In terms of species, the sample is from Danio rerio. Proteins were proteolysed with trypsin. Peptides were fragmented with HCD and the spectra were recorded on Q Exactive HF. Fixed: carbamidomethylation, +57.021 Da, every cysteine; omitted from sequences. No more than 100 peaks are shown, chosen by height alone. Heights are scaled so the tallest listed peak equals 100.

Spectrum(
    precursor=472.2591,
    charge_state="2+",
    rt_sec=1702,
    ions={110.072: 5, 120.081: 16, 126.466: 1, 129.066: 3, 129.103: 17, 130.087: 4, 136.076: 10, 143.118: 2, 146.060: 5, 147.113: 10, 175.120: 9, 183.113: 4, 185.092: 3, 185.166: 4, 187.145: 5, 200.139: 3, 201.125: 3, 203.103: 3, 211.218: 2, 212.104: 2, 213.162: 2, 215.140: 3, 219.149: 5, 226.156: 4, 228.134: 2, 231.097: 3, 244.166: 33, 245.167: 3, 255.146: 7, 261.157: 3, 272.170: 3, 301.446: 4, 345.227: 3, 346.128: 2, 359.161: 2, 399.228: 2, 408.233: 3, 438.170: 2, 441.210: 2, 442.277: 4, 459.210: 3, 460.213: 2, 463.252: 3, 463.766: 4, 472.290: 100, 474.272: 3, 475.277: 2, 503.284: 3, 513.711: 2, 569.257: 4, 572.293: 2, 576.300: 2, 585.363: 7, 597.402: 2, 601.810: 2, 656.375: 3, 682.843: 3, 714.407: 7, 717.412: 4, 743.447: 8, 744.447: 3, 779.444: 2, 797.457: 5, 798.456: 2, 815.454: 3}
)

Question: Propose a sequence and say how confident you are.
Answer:
* GATEDLIPK, probability 99%

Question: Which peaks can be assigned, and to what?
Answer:
129.066 b2
129.103 y1-H2O
130.087 y1-NH3
147.113 y1
212.104 b3-H2O
226.156 y2-H2O
244.166 y2
245.167 y2 M+1
346.128 internal TED
359.161 b4
399.228 y7-H2O 2+
408.233 y7 2+
459.210 internal TEDL
463.252 prec-H2O 2+
569.257 b6-H2O
585.363 y5
714.407 y6
815.454 y7

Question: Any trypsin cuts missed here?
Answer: No missed sites.